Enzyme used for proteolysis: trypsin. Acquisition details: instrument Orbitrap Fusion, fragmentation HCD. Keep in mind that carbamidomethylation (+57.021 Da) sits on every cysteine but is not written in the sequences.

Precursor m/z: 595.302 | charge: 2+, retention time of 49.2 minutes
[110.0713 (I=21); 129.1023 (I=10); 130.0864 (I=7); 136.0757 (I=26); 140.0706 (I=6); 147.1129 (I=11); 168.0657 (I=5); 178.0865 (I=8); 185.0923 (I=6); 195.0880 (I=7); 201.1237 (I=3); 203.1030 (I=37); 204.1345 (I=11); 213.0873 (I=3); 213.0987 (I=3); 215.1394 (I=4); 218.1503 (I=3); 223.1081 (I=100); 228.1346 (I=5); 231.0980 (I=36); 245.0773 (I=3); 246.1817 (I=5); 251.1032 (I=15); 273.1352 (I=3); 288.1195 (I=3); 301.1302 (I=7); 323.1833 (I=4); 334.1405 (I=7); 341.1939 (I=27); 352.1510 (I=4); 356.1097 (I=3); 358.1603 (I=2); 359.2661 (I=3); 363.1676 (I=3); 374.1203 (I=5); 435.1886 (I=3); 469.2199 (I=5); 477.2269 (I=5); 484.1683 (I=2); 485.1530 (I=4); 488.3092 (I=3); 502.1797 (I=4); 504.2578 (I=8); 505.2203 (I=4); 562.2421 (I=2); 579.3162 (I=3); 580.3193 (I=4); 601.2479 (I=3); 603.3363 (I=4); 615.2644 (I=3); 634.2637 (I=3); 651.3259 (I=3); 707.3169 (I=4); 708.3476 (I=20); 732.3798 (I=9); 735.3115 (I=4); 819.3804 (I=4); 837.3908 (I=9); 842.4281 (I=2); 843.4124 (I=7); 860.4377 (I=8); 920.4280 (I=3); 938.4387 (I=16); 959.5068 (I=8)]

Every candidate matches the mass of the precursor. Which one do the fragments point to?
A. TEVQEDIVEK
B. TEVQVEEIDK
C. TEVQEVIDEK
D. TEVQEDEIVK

D = TEVQEDEIVK. Matched ions (b and y): 7 for A, 6 for B, 7 for C and 9 for D.

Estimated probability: 0.99
Labelled peaks: y1 = 147.1129, y2 = 246.1817, y3 = 359.2661, y4 = 488.3092, y5 = 603.3363, y6 = 732.3798, y7 = 860.4377, y8 = 959.5068, b2 = 231.0980, y1-H2O = 129.1023, y1-NH3 = 130.0864, y7-H2O = 842.4281, y7-NH3 = 843.4124, b2-H2O = 213.0873, a2 = 203.1030, internal EDE-H2O = 356.1097, internal DEI = 358.1603, internal EDE = 374.1203, internal QEDE = 502.1797
Probable second peptide in the scan: SYTEGFYHGK [z=2] - y2 = 204.1345, b2 = 251.1032, y3 = 341.1939, b3 = 352.1510, y4 = 504.2578, y5 = 651.3259, y6 = 708.3476, y7 = 837.3908, y8 = 938.4387